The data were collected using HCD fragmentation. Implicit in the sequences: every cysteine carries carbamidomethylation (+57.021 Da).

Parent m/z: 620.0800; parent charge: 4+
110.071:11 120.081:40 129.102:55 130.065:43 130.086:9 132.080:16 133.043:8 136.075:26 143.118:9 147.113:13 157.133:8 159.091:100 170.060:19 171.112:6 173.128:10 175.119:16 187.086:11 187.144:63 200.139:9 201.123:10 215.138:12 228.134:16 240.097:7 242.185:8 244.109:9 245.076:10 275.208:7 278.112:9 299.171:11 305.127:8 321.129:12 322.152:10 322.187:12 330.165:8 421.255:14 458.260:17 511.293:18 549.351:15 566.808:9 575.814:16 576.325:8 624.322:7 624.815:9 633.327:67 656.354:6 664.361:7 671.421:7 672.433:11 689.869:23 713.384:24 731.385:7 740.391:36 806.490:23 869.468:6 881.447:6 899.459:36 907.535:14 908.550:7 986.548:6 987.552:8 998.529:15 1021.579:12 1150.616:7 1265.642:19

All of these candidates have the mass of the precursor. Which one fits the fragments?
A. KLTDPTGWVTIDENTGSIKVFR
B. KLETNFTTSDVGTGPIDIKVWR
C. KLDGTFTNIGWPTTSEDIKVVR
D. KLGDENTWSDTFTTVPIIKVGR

The answer is A, KLTDPTGWVTIDENTGSIKVFR. Counting the matched b and y ions gives 20 for A, 2 for B, 2 for C and 2 for D.

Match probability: 0.99
Explained peaks: 120.081 = Imm-F, 159.091 = Imm-W, 173.128 = internal VT-CO, 175.119 = y1, 187.144 = internal LT-CO, 201.123 = internal VT, 215.138 = internal LT, 242.185 = b2, 244.109 = internal GW, 245.076 = internal DE, 322.187 = y2, 330.165 = internal LTD, 421.255 = y3, 458.260 = b4, 511.293 = y9++, 549.351 = y4, 566.808 = y10-H2O++, 575.814 = y10++, 624.322 = y11-H2O++, 624.815 = y11-NH3++, 633.327 = y11++, 656.354 = b6, 689.869 = y12++, 713.384 = b7, 731.385 = y13-H2O++, 740.391 = y13++, 806.490 = y7, 881.447 = b8-H2O, 899.459 = b8, 907.535 = y8, 998.529 = b9, 1021.579 = y9, 1150.616 = y10, 1265.642 = y11